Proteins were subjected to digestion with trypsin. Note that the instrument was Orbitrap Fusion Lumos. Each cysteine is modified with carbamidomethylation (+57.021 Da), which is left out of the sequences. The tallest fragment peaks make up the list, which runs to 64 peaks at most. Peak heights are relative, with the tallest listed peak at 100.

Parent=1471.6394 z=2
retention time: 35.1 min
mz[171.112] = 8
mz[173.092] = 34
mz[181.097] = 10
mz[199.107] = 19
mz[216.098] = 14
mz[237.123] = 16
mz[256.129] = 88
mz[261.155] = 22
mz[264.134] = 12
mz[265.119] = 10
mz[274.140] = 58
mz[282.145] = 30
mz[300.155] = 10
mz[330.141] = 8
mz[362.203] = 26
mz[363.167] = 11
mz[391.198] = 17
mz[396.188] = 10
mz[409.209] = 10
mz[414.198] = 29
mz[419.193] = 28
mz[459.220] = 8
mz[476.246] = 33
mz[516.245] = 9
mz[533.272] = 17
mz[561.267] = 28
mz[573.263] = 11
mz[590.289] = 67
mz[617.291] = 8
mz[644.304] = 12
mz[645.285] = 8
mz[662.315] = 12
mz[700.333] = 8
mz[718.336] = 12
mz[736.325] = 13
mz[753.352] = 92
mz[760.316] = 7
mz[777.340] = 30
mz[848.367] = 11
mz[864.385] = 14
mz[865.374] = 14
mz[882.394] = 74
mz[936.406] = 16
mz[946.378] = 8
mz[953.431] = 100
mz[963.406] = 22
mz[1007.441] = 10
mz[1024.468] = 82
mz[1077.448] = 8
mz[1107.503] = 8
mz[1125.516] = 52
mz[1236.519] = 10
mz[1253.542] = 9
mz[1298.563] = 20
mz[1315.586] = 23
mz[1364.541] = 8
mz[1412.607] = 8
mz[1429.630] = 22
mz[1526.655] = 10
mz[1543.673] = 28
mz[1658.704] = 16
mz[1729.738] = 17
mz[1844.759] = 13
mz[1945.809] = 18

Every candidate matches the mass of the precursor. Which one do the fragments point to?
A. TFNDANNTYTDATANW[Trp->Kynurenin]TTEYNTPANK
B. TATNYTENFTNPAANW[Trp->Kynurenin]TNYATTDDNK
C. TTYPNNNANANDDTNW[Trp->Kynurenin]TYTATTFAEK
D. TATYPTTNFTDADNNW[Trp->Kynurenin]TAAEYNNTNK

Choice D, TATYPTTNFTDADNNW[Trp->Kynurenin]TAAEYNNTNK. Ion types: b and y; matched: 2 for A, 4 for B, 0 for C and 20 for D.

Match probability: 90%
Fragment annotation: 261.155 -> y2, 362.203 -> y3, 476.246 -> y4, 590.289 -> y5, 753.352 -> y6, 882.394 -> y7, 953.431 -> y8, 1024.468 -> y9, 1125.516 -> y10, 1315.586 -> y11, 1429.630 -> y12, 1543.673 -> y13, 1658.704 -> y14, 1729.738 -> y15, 865.374 -> y15++, 1844.759 -> y16, 1945.809 -> y17, 1253.542 -> y22++, 173.092 -> b2, 274.140 -> b3, 459.220 -> y4-NH3, 573.263 -> y5-NH3, 736.325 -> y6-NH3, 864.385 -> y7-H2O, 936.406 -> y8-NH3, 1007.441 -> y9-NH3, 1107.503 -> y10-H2O, 1298.563 -> y11-NH3, 1412.607 -> y12-NH3, 1526.655 -> y13-NH3, 256.129 -> b3-H2O, 419.193 -> b4-H2O, 516.245 -> b5-H2O, 617.291 -> b6-H2O, 718.336 -> b7-H2O, 171.112 -> PT-CO internal, 181.097 -> PT-H2O internal, 199.107 -> PT internal, 216.098 -> TN internal, 237.123 -> TY-CO internal, 265.119 -> TY internal, 282.145 -> PTT-H2O internal, 300.155 -> PTT internal, 330.141 -> NNT internal, 363.167 -> TNF internal, 414.198 -> PTTN internal, 561.267 -> PTTNF internal, 662.315 -> PTTNFT internal